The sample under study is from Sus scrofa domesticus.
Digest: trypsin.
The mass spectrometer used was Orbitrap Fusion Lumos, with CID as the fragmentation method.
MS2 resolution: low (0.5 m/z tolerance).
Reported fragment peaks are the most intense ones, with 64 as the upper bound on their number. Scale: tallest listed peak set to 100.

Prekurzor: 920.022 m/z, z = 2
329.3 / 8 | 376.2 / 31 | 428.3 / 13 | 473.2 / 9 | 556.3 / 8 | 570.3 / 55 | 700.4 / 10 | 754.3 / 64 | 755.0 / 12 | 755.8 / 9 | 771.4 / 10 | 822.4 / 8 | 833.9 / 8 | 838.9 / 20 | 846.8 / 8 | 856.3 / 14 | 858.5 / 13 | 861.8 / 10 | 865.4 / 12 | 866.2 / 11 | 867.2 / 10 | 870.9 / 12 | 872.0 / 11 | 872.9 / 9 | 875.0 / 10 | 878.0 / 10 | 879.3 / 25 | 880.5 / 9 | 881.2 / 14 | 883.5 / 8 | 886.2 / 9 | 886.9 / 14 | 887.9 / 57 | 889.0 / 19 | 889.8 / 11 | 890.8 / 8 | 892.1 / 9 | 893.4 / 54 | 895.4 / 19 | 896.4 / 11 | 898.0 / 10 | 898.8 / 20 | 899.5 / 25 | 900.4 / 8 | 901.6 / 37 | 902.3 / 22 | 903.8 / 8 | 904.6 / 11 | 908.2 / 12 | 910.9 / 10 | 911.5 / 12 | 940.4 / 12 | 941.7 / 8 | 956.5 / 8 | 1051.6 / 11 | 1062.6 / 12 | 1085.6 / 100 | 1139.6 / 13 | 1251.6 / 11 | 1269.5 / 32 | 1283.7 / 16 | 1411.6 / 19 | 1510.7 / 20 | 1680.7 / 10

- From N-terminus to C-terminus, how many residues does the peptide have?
  15 residues.

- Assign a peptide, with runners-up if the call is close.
  [TMT6plex]-VVGAGSAQGEPSPPK[TMT6plex]
Confidence in the match: very high

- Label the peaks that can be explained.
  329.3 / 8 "b1" | 376.2 / 31 "y1" | 428.3 / 13 "b2" | 473.2 / 9 "y2" | 556.3 / 8 "b4" | 570.3 / 55 "y3" | 700.4 / 10 "b6" | 754.3 / 64 "y5" | 755.0 / 12 "n/a" | 755.8 / 9 "n/a" | 771.4 / 10 "b7" | 822.4 / 8 "n/a" | 833.9 / 8 "n/a" | 838.9 / 20 "n/a" | 846.8 / 8 "n/a" | 856.3 / 14 "n/a" | 858.5 / 13 "n/a" | 861.8 / 10 "n/a" | 865.4 / 12 "y6-18" | 866.2 / 11 "n/a" | 867.2 / 10 "n/a" | 870.9 / 12 "n/a" | 872.0 / 11 "n/a" | 872.9 / 9 "n/a" | 875.0 / 10 "n/a" | 878.0 / 10 "n/a" | 879.3 / 25 "n/a" | 880.5 / 9 "n/a" | 881.2 / 14 "n/a" | 883.5 / 8 "y6" | 886.2 / 9 "n/a" | 886.9 / 14 "n/a" | 887.9 / 57 "n/a" | 889.0 / 19 "n/a" | 889.8 / 11 "n/a" | 890.8 / 8 "n/a" | 892.1 / 9 "n/a" | 893.4 / 54 "n/a" | 895.4 / 19 "n/a" | 896.4 / 11 "n/a" | 898.0 / 10 "n/a" | 898.8 / 20 "n/a" | 899.5 / 25 "b8" | 900.4 / 8 "b8+i" | 901.6 / 37 "n/a" | 902.3 / 22 "n/a" | 903.8 / 8 "n/a" | 904.6 / 11 "n/a" | 908.2 / 12 "n/a" | 910.9 / 10 "precursor-18^2" | 911.5 / 12 "n/a" | 940.4 / 12 "y7" | 941.7 / 8 "n/a" | 956.5 / 8 "b9" | 1051.6 / 11 "n/a" | 1062.6 / 12 "n/a" | 1085.6 / 100 "b10" | 1139.6 / 13 "y9" | 1251.6 / 11 "b12-18" | 1269.5 / 32 "b12" | 1283.7 / 16 "y11" | 1411.6 / 19 "y13" | 1510.7 / 20 "y14" | 1680.7 / 10 "n/a"